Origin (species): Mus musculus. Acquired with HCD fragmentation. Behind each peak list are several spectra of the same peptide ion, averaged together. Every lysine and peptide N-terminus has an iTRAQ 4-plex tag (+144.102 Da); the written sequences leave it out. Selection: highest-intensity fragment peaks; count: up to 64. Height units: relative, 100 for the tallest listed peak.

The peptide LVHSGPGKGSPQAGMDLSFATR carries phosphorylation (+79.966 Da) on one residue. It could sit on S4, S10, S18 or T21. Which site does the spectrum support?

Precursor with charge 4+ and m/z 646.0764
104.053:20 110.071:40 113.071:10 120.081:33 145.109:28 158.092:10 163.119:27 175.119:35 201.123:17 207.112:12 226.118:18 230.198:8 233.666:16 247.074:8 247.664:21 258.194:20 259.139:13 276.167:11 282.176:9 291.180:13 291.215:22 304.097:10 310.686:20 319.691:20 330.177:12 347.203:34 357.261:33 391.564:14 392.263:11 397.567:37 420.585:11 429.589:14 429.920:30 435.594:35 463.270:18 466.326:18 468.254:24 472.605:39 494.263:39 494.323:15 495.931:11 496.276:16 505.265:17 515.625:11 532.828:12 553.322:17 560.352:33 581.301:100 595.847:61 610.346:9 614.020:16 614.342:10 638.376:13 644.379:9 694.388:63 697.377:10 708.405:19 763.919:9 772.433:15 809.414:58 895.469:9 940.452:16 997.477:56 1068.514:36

Site: S10. Peptide: LVHSGPGKGS(ph)PQAGMDLSFATR. The evidence from b4 2+ at 291.180, b5 2+ at 319.691 and b5 at 638.376 fits S10 and not S4. S10 fits y5 at 581.301, y6 at 694.388 and y7 at 809.414; the alternative, S18, fails to. Checked against y5 at 581.301, y6 at 694.388 and y7 at 809.414: S10 fits, no fit for T21.

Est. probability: 0.98
Peak annotations: immonium M at 104.053; immonium H at 110.071; immonium F at 120.081; intact tag at 145.109; y1-NH3 at 158.092; y1 at 175.119; int LS at 201.123; int PQ at 226.118; a1 at 230.198; int MD at 247.074; b3 2+ at 247.664; b1 at 258.194; y2-NH3 at 259.139; y2 at 276.167; b4-H2O 2+ at 282.176; b4 2+ at 291.180; int GMD at 304.097; b5-H2O 2+ at 310.686; b5 2+ at 319.691; y3-NH3 at 330.177; y3 at 347.203; b2 at 357.261; a3 at 466.326; b3 at 494.323; b12 3+ at 505.265; b8 2+ at 532.828; y5 at 581.301; b10-H3PO4 2+ at 595.847; b5 at 638.376; b11-H3PO4 2+ at 644.379; y6 at 694.388; b12-H3PO4 2+ at 708.405; b14-H3PO4 2+ at 772.433; y7 at 809.414; b16-H3PO4 2+ at 895.469; y8 at 940.452; y9 at 997.477; y10 at 1068.514